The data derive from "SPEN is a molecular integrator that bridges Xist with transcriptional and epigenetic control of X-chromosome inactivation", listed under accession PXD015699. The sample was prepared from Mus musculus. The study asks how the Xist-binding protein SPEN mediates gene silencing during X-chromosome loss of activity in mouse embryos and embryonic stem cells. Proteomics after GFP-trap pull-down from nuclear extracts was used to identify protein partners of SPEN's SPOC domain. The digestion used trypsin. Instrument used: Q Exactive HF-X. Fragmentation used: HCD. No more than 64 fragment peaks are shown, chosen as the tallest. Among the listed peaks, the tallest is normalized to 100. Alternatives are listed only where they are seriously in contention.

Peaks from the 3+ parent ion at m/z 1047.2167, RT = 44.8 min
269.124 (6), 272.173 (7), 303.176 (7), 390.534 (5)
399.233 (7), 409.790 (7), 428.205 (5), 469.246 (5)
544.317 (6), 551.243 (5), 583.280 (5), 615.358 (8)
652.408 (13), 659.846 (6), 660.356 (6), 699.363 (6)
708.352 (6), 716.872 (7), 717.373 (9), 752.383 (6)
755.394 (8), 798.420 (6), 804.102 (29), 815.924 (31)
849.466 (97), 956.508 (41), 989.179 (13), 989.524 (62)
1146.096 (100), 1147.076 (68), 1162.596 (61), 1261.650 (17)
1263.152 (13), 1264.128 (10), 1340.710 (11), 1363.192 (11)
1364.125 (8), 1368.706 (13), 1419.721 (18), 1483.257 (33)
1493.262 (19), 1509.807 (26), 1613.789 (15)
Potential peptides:
  GTQTGGVEQTRLPAIPTNRPSEPHAQLQR, 90%
Molecular formula: C132H219N45O44 | Bond coverage: 10 of 28 | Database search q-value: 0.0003 | Stretches of unproven order: G1-L12, P13-I15, P16-T17, P20-E22, P23-H24, Q26-L27
Fragment ions: b3-H2O 269.124, y2 303.176, y3-NH3 399.233, y4 544.317, b7-H2O 583.280, y5 615.358, y11++ 659.846, y12-NH3++ 708.352, y12++ 716.872, y12++ isotope 717.373, b15++ 755.394, y14++ 815.924, y7 849.466, y17++ 956.508, b19++ 989.524, b22++ 1146.096, y10 1162.596, y22-NH3++ 1261.650, b24++ 1263.152, b28++ 1483.257, b15 1509.807, y14-NH3 1613.789